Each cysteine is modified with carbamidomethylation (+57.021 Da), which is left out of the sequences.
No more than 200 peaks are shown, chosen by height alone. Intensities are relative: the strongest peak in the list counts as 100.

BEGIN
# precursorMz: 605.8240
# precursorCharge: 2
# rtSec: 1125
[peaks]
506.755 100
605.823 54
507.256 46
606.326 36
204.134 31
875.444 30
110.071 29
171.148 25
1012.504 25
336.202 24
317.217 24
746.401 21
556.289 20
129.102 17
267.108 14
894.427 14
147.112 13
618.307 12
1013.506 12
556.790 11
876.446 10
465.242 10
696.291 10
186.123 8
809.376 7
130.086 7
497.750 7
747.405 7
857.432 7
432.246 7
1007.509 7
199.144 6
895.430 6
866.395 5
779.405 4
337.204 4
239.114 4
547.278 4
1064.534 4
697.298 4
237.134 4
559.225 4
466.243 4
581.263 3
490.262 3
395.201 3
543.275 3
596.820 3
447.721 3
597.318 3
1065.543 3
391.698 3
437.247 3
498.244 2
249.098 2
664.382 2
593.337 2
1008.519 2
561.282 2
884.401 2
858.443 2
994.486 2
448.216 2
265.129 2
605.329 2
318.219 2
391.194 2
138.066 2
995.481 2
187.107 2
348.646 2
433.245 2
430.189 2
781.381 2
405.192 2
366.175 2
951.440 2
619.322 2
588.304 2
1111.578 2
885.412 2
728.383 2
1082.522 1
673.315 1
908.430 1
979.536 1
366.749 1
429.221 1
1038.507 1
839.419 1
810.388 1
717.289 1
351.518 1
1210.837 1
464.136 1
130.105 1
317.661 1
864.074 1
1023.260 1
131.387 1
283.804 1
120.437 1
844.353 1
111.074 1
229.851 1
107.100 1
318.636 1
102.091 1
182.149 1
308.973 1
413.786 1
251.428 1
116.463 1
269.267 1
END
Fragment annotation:
y1 +K: 147.11
y2 +G: 204.13
y3 +L: 317.22
y4 +D: 432.25
y6 +AD: 618.31
y7 +K: 746.40
y8 +E: 875.44
y9 +H: 1012.50
y9²⁺: 506.76
y10 +V: 1111.58
y10²⁺: 556.29
b2 +VV: 199.14
b3 +H: 336.20
b4 +E: 465.24
b5 +K: 593.34
b6 +A: 664.38
b7 +D: 779.41
b8 +D: 894.43
b8²⁺: 447.72
b9 +L: 1007.51
b10 +G: 1064.53
y1-H2O: 129.10
y1-NH3: 130.09
y2-H2O: 186.12
y2-NH3: 187.11
y8-H2O: 857.43
y8-H2O²⁺: 429.22
y9-H2O: 994.49
y9-H2O²⁺: 497.75
y9-NH3²⁺: 498.24
a2: 171.15
a4: 437.25
precursor-H2O²⁺: 596.82
precursor²⁺: 605.82
int. VH: 237.13
int. HE-CO: 239.11
int. HE-H2O: 249.10
int. HE: 267.11
int. VHE: 366.18
int. HEK: 395.20
int. KADD: 430.19
Imm-H: 110.07
Imm-H iso1: 111.07
y1-H2O iso1: 130.11
y3 iso1: 318.22
b3 iso1: 337.20
y4 iso1: 433.25
b4 iso1: 466.24
y9²⁺ iso1: 507.26
y10²⁺ iso1: 556.79
precursor-H2O²⁺ iso1: 597.32
precursor²⁺ iso1: 606.33
y7 iso1: 747.41
y8-H2O iso1: 858.44
y8 iso1: 876.45
b8 iso1: 895.43
y9-H2O iso1: 995.48
b9 iso1: 1008.52
y9 iso1: 1013.51
b10 iso1: 1065.54
Putative IDs:
#1 VVHEKADDLGK - near certain, 99%
Molecular formula: C52H87N15O18 | Theoretical neutral mass: 1209.6354 Da | Error: -1.6 ppm | Backbone bonds with an ion: 10 of 10 | Protein match: Superoxide dismutase [Cu-Zn] (SOD1, P00441) | Position in protein: 119-129 | Organism: Homo sapiens | Observed mass: 1209.633 Da | Order taken from the database: none

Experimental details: Organism(s): Homo sapiens. Precursor fragmentation: HCD.